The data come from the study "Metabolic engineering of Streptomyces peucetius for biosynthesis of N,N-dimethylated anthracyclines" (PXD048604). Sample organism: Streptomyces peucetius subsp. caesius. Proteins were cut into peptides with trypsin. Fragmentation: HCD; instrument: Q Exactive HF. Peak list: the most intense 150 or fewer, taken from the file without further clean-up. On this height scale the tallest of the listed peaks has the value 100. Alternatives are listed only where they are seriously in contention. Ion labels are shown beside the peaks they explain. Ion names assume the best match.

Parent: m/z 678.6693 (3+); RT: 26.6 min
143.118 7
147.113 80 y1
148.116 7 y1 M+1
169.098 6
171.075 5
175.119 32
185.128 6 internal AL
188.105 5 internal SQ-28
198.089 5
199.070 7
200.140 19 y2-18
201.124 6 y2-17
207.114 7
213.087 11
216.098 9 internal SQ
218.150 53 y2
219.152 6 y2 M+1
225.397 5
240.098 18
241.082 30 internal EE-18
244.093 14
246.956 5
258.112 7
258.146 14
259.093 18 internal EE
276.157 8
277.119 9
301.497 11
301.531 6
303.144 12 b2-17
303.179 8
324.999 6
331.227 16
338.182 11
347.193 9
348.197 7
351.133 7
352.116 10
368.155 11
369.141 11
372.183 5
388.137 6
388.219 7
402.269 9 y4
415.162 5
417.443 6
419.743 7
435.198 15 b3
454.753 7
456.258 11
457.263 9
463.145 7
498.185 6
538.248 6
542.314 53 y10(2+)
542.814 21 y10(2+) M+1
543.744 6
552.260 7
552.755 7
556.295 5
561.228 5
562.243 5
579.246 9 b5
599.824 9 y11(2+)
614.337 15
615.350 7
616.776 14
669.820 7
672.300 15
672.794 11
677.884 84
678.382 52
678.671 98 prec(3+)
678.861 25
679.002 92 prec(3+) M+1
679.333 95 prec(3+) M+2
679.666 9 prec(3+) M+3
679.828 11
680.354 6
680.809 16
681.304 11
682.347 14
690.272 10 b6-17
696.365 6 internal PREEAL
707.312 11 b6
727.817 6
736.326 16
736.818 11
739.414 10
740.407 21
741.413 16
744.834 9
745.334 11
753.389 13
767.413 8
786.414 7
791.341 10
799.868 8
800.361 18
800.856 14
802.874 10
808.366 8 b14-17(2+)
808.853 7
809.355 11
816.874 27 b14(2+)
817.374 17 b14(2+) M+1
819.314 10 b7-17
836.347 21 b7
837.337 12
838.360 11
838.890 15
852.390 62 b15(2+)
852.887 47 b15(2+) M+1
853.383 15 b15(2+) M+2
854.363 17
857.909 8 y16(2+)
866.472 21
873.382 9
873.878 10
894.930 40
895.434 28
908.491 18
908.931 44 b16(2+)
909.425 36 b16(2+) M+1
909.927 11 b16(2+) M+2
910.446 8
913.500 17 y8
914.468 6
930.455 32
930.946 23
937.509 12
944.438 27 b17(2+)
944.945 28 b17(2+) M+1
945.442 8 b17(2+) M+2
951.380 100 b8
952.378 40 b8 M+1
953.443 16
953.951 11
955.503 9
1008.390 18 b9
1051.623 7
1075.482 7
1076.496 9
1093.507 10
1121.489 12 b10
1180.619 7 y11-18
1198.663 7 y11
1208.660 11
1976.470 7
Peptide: YRDGSQEN(+0.98)GIPREEALAK
Confidence in the match: 0.99
Molecular formula: C85H136N26O32
Mass error: +2.3 ppm
Share of listed intensity explained: 51%
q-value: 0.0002
Observed mass: 2032.986 Da